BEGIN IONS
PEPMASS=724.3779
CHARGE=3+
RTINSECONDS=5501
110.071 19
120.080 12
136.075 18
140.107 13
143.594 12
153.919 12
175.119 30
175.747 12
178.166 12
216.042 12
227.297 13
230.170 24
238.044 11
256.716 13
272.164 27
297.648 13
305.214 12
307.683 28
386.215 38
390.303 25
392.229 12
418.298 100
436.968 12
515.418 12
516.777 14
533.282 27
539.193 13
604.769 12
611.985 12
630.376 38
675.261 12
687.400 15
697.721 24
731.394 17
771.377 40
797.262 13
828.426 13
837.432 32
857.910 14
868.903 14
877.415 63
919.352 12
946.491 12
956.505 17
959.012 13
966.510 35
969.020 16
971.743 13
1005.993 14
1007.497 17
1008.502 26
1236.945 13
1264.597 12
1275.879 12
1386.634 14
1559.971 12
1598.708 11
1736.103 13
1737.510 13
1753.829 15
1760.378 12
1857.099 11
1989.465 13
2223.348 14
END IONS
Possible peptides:
* [TMTpro]-LPDGY[Phospho]EFK[TMTpro]FPNR	99%
Elemental formula: C86[13C]14H150N19[15N]4O28P
Theoretical neutral mass: 2170.1109 Da
Precursor error: +0.4 ppm
Bonds covered: 6 of 11
Source protein: Galectin-1 (LGALS1, P09382)
Location: 101-112
Species: Homo sapiens
Stretches of unproven order: P2-D3, Y5-K8, P10-N11
Fragment matches: [(120.08, "F immonium"), (136.08, "Y immonium"), (175.12, "y1"), (216.04, "Y(ph) immonium"), (305.21, "cleaved tag"), (386.22, "y3"), (390.30, "a1"), (418.30, "b1"), (533.28, "y4"), (630.38, "b3"), (687.40, "b4"), (771.38, "y9²⁺"), (868.90, "y11-NH3²⁺"), (877.42, "y11²⁺"), (1753.83, "y11")]

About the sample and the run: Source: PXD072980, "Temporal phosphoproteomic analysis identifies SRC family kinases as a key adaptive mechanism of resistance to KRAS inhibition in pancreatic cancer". The origin of the sample is Homo sapiens. Conditions of this sample: strain: SU.86.86; material: pancreatic cancer cells. The proteins underwent trypsin digestion. Spectra were recorded on Orbitrap Exploris 480 using HCD fragmentation.